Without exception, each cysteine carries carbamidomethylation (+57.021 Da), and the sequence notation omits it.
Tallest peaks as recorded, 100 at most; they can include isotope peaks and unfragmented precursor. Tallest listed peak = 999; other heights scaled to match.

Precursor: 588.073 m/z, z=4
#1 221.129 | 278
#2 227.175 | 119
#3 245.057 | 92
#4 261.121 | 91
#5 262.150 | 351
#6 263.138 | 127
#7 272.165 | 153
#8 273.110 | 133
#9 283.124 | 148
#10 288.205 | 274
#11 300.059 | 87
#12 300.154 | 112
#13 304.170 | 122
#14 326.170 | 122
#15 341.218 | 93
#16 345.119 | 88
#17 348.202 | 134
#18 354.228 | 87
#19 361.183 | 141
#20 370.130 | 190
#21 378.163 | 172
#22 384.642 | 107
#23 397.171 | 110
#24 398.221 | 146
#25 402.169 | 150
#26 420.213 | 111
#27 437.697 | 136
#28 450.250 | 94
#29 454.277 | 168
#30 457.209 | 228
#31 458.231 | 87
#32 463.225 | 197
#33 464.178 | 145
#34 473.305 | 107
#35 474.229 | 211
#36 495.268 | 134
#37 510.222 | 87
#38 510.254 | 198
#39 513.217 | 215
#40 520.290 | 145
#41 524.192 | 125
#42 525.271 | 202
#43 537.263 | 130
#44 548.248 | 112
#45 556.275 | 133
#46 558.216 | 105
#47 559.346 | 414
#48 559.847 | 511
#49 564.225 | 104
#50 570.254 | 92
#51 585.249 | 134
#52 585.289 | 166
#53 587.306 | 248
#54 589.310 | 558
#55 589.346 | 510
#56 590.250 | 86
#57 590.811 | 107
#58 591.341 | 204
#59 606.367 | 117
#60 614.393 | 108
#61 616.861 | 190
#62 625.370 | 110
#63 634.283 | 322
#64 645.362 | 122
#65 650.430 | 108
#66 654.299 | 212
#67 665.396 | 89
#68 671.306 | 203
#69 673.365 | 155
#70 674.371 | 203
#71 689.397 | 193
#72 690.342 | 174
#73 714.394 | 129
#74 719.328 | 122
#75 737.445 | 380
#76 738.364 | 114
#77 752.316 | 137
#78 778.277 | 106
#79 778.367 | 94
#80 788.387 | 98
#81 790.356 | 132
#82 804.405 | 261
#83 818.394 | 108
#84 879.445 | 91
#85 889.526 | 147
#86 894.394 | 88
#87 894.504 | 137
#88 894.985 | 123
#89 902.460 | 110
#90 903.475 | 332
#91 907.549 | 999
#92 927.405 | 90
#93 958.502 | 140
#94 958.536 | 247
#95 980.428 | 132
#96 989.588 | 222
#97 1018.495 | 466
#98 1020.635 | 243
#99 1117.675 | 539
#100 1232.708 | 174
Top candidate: VDPLHPDLMVDPLGILRPHSK
Confidence: highly likely
Not ruled out: nothing close
Elemental formula: C106H173N29O29S | Theoretical neutral mass: 2348.2675 Da | Backbone bonds with an ion: 7 of 20 | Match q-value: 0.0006 | From protein: Carbon catabolite repressor protein 4 homolog 1 (CCR4-1, Q8W0Z9) | Position in protein: 474-494 | Taxon: Arabidopsis thaliana | Neutral mass: 2348.263 Da | Residues the ladder does not order: V1-H5, P6-M9, G14-I15, L16-K21
Fragment annotation: 737.445 [y6] | 907.549 [y8] | 454.277 [y8++] | 1020.635 [y9] | 1117.675 [y10] | 559.346 [y10++] | 1232.708 [y11] | 616.861 [y11++] | 894.504 [y16++] | 1018.495 [b9] | 450.250 [y4-H2O] | 304.170 [y5-NH3++] | 889.526 [y8-H2O] | 326.170 [internal DPL] | 348.202 [internal PLH] | 457.209 [internal PDLM] | 671.306 [internal PDLMVD] | 673.365 [internal PLHPDL] | 559.847 [y10++ M+1]

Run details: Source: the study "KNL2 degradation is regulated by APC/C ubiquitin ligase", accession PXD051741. Species sampled: Arabidopsis thaliana. Conditions of this sample: extract: IgG bead affinity purification, in-gel tryptic digest. The peptides come from proteins digested with trypsin. MS used: maXis.